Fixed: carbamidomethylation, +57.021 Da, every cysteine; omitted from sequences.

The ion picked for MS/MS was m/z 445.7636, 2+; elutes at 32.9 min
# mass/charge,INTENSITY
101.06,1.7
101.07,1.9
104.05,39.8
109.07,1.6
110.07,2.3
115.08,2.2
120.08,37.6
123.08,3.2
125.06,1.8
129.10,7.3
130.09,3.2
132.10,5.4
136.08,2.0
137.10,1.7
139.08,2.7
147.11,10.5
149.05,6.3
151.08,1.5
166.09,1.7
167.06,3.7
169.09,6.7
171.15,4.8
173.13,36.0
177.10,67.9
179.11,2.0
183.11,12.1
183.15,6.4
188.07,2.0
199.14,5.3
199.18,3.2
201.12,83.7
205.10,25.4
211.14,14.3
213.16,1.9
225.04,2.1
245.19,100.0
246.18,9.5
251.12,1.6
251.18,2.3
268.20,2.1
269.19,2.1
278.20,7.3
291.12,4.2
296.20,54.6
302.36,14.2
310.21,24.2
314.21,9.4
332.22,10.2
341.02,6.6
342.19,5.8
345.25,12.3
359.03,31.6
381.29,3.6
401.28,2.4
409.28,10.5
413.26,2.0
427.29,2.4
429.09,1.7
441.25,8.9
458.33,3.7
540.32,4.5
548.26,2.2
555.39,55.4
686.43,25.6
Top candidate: GFMPIVVK
How sure: secure, 99%
Molecular formula: C43H71N9O9S | Bonds covered: 6 of 7 | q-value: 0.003 | Precursor neutral mass: 889.513 Da | Termini: one end was not made by the enzyme | Residues whose order the peaks leave open: G1-F2
Interpreted peaks: 104.05 immonium M; 120.08 immonium F; 129.10 y1-H2O; 130.09 y1-NH3; 147.11 y1; 177.10 a2; 205.10 b2; 246.18 y2; 278.20 y5(2+); 310.21 internal-PIV; 342.19 internal-MPI; 345.25 y3; 409.28 internal-PIVV; 441.25 internal-MPIV; 458.33 y4; 555.39 y5; 686.43 y6

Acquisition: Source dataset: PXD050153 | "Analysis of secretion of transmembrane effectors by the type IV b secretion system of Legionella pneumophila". Source organism: Legionella pneumophila. The digesting enzyme was trypsin. Acquisition: HCD on Q Exactive.